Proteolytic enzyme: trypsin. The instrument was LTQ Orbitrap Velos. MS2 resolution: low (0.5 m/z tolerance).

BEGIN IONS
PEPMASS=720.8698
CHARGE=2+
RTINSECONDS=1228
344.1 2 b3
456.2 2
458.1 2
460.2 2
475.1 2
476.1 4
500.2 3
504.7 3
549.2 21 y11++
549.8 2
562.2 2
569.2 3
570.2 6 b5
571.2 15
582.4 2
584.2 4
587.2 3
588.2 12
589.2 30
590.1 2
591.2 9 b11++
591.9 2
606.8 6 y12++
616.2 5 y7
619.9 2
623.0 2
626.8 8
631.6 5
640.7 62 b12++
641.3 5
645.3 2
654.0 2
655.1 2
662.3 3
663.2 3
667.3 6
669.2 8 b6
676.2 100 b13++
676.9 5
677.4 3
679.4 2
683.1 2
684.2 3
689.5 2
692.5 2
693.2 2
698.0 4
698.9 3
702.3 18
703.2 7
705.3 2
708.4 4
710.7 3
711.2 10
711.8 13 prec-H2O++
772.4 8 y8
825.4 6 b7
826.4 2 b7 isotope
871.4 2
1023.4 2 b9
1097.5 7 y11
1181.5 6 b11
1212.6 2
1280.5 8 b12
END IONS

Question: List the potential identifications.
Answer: {"DLDPEVRPTSAVAA": 0.99}

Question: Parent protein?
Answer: Apolipoprotein C-III (APOC3, P02656), residues 86 to 99.

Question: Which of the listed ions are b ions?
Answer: b3, b5, b6, b7, b9, b11, b12 and b13.

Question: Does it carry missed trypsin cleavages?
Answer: No missed cleavages.

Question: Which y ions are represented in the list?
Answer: y7, y8, y11 and y12.